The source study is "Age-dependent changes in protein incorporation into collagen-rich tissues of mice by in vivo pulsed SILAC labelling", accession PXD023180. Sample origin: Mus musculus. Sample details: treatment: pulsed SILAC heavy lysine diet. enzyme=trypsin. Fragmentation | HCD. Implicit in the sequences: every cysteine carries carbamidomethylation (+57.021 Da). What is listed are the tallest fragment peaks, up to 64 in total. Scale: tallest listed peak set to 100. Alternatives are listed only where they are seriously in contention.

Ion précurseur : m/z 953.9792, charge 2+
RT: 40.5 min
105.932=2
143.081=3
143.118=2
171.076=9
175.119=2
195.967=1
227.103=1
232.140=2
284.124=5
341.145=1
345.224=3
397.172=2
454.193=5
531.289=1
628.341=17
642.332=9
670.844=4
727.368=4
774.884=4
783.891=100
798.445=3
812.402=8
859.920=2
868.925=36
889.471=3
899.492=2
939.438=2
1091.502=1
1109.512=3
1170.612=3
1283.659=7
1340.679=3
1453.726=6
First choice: GIP[Oxidation]GP[Oxidation]P[Oxidation]GP[Oxidation]P[Oxidation]GTTGLPGELGR
Reliability: favoured
Not ruled out: -
Measured neutral mass: 1905.944 Da
Ion assignments: 175.119 y1, 232.140 y2, 345.224 y3, 531.289 y5, 628.341 y6, 798.445 y8, 899.492 y9, 1170.612 y12, 1283.659 y13, 642.332 y13++, 1340.679 y14, 670.844 y14++, 1453.726 y15, 727.368 y15++, 783.891 y16++, 812.402 y17++, 868.925 y18++, 1109.512 b12, 774.884 y16-H2O++, 859.920 y18-H2O++, 1091.502 b12-H2O, 143.118 a2, 143.081 int P[Oxidation]G-CO, 171.076 int P[Oxidation]G, 227.103 int P[Oxidation]P[Oxidation], 284.124 int P[Oxidation]GP[Oxidation], 341.145 int GP[Oxidation]P[Oxidation]G, 397.172 int P[Oxidation]GP[Oxidation]P[Oxidation], 454.193 int P[Oxidation]GP[Oxidation]P[Oxidation]G